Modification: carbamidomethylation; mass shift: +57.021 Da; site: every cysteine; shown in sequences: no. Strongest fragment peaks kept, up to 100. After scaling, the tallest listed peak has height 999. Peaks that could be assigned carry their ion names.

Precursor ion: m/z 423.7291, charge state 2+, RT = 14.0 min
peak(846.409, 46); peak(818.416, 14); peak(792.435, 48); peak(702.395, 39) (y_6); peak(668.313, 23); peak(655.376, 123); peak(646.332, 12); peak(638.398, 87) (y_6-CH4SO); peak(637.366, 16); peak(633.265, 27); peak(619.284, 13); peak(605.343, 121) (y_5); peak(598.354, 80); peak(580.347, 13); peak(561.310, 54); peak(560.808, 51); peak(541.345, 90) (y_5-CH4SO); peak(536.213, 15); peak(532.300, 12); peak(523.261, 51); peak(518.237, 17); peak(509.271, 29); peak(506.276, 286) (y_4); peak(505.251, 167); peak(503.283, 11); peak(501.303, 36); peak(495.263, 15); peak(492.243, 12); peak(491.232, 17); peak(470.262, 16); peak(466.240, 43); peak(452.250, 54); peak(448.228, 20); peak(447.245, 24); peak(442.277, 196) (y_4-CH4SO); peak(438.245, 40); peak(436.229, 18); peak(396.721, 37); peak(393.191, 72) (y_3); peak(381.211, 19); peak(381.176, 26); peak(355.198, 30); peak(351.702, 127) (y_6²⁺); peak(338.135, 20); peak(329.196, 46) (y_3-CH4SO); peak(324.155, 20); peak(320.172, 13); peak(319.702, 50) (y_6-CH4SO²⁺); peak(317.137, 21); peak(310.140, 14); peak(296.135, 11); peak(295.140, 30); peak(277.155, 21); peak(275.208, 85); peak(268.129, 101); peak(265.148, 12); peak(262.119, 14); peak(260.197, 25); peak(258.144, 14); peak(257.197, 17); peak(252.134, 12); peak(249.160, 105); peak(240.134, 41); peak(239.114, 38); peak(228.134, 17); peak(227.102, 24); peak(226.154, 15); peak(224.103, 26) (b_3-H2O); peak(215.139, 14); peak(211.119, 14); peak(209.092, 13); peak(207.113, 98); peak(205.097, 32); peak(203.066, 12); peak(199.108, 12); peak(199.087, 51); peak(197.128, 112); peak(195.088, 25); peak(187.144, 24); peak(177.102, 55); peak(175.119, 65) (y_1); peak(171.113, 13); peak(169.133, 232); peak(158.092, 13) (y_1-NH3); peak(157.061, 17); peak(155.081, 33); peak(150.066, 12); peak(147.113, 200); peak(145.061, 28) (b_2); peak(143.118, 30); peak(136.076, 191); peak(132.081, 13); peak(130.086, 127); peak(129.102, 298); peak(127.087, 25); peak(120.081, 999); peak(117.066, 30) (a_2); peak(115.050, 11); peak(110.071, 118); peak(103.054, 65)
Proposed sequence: GSPVLAM[Oxidation]R, probability 90%
PTMs: oxidation on M7; Formula: C35H63N11O11S; Monoisotopic mass: 845.4429 Da; Precursor error: +0.9 ppm; Matched intensity: 21%; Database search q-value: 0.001; Measured neutral mass: 845.444 Da; Residues the ladder does not order: G1-S2, A6-M7

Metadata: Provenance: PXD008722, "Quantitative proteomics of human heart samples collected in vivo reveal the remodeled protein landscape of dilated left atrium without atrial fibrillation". Source species: Homo sapiens. Sample conditions: material: right atrium biopsy; clinical group: mitral valve regurgitation; fraction: 11. The protein sample was treated with trypsin for digestion. The instrument was Q Exactive, and the fragmentation method was HCD.